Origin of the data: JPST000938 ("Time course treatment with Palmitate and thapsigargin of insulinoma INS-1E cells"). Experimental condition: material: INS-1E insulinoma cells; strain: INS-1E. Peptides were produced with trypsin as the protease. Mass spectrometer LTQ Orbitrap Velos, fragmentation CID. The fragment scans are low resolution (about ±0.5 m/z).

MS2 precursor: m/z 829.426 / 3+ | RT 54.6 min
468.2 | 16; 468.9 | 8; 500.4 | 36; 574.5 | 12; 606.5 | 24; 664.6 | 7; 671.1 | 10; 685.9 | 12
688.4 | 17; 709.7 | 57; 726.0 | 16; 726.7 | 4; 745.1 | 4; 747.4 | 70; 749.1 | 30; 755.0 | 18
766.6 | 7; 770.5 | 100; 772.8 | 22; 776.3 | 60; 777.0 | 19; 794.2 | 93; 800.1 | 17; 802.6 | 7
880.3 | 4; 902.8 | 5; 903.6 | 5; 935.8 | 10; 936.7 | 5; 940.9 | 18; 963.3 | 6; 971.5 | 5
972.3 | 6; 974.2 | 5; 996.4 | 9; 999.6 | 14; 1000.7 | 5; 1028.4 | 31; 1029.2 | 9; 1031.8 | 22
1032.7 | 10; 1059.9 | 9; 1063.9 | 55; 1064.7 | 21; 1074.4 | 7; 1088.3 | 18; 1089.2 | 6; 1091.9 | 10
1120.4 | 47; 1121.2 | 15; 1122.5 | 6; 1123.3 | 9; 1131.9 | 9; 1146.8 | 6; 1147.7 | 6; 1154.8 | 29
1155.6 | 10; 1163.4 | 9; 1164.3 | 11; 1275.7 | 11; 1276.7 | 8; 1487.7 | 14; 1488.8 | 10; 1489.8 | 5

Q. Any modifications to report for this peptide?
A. Yes, as follows: an iTRAQ 8-plex tag on the N-terminus and oxidation on M2.

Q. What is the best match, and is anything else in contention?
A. [+304.2054]-FM[+15.9949]ERDPDELRFNAIALSAA, confident

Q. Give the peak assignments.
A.
ion	m/z
b16+++	747.4
b17+++	776.3
b15+++	709.7
b15++	1063.9
b16++	1120.4
b5++	500.4
b14++	1028.4
b17-H2O++	1154.8
b7++	606.5
b18+++	800.1
y14+	1487.7
b5+	999.6
b14+++	685.9
y12+	1275.7
b8++	671.1
y14+ isotope	1488.8
b17++	1163.4
y12+ isotope	1276.7
y11+	1146.8
b5+ isotope	1000.7
y16++	880.3

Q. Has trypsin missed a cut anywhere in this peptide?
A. Missed sites: 2, after R4 and R10.

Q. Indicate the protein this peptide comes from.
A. Ubiquitin carboxyl-terminal hydrolase isozyme L3 (Uchl3, Q91Y78, Rattus norvegicus), residues 212 to 230.